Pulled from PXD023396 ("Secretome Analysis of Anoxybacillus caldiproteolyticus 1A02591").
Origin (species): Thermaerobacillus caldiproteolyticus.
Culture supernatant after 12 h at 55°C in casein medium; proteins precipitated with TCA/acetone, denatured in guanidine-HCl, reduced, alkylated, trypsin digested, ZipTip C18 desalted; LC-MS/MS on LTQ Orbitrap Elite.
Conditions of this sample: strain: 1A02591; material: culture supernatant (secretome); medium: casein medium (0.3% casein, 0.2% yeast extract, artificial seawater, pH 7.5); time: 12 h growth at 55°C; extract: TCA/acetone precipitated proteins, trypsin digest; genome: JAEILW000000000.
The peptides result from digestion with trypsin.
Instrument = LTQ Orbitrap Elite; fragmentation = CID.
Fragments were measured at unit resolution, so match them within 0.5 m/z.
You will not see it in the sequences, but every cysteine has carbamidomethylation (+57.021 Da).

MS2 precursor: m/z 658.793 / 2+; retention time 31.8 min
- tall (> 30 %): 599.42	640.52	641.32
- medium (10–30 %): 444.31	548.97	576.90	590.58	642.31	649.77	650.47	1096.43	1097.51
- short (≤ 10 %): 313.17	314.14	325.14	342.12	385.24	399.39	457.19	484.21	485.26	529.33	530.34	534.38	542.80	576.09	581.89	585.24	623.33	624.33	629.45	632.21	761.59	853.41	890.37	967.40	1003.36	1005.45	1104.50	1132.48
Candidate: IAEICHENETT (99%)
PTMs: only the fixed ones
Elemental formula: C53H85N15O22S
Bond coverage: 7 of 10
Taxon: Thermaerobacillus caldiproteolyticus
Cleavage: one end was not made by the enzyme
Explained peaks: b_3 314.14 | a_4 399.39 | b_9^2 548.97 | y_5-NH3 576.09 | b_10^2 599.42 | parent-H2O^2 649.77 | b_7 853.41 | y_7 890.37 | b_8 967.40 | y_8 1003.36 | b_9 1096.43 | b_9 iso1 1097.51 | y_9 1132.48